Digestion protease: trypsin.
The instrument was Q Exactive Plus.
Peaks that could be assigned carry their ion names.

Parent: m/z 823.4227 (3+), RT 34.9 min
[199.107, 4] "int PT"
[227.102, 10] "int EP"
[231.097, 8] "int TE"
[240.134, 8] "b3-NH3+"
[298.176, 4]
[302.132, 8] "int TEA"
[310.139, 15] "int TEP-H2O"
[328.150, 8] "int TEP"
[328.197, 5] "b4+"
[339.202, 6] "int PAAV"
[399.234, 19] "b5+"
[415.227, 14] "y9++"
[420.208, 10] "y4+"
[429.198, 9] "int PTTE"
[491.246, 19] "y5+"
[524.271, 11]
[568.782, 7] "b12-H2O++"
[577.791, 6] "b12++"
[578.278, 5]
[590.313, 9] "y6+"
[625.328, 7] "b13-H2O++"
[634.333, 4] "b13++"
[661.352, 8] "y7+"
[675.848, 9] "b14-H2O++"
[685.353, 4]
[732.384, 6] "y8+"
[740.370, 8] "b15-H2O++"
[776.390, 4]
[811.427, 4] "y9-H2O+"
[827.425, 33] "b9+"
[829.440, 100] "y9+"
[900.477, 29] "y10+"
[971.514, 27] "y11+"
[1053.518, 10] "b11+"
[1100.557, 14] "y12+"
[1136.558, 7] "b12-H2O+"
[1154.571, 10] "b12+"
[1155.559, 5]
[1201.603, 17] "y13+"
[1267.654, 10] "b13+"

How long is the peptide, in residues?
The peptide has 26 residues.

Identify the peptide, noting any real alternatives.
KAGAAPTTEPETLTEAAPAAVAGSEK
Certainty: 99%
Alternative assignments: none close

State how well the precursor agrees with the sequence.
The error is +0.8 ppm, given a calculated m/z of 823.4220.

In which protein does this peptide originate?
Putative myosin light chain 2 (TGGT1_297470, A0A125YSU4), residues 211 to 236.

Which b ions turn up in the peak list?
b4, b5, b9, b11, b12 and b13.